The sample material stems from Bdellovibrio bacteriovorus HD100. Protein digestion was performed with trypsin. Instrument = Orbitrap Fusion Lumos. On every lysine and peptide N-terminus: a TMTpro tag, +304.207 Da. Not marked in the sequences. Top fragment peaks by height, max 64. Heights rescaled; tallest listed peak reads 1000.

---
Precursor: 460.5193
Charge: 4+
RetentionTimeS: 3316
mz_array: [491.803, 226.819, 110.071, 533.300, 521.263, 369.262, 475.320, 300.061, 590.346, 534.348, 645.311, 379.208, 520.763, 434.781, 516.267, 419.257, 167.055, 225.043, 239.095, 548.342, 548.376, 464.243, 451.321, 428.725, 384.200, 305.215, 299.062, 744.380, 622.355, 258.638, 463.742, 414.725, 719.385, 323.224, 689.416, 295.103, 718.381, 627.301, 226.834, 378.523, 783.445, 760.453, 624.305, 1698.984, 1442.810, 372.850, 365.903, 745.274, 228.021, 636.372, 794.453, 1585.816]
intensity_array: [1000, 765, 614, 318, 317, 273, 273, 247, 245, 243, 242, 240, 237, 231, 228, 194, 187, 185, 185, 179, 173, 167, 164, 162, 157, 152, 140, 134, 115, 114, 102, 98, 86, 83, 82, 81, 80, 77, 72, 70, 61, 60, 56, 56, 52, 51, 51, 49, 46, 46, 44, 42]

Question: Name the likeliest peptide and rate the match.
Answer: KMNLVEHGFR 99%

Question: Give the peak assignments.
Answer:
y3	379.21
y4	516.27
y4++	258.64
y5	645.31
y6	744.38
b1++	369.26
b2++	434.78
b3++	491.80
b4++	548.34
y5-H2O	627.30
immonium H	110.07
whole tag	305.22

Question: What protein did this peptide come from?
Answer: UvrABC system protein B (uvrB, Q6MKS1), residues 416 to 425.

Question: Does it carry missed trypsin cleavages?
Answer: 1 missed: after K1.

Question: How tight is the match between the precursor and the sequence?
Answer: Calculation gives m/z 460.5193, hence an error of -0.1 ppm.